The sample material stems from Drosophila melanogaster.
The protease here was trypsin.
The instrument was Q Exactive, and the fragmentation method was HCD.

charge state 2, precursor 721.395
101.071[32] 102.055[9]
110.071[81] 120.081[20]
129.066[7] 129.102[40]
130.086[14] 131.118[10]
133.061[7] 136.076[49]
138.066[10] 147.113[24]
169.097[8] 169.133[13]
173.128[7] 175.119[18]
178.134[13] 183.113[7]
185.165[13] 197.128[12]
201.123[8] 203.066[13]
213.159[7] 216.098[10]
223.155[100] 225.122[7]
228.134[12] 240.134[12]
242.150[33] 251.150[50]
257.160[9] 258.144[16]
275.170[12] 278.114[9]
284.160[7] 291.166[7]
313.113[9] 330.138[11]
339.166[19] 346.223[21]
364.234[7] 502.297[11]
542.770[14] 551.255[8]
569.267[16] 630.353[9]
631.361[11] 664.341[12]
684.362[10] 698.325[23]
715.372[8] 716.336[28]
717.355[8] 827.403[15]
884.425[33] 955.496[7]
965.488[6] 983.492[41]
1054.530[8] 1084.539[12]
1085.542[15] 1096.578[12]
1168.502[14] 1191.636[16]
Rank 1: HILEGNYLNIQK - 0.99
Matched intensity: 47%; Precursor neutral mass: 1440.775 Da; Order not shown by the fragments: H1-I2, E4-N6
Peak annotations: 101.071: immonium Q | 102.055: immonium E | 110.071: immonium H | 129.102: y1-H2O | 130.086: y1-NH3 | 136.076: immonium Y | 147.113: y1 | 223.155: a2 | 251.150: b2 | 257.160: y2-H2O | 258.144: y2-NH3 | 275.170: y2 | 346.223: b3-H2O | 364.234: b3 | 502.297: y4 | 664.341: b6 | 827.403: b7 | 1054.530: b9 | 1191.636: y10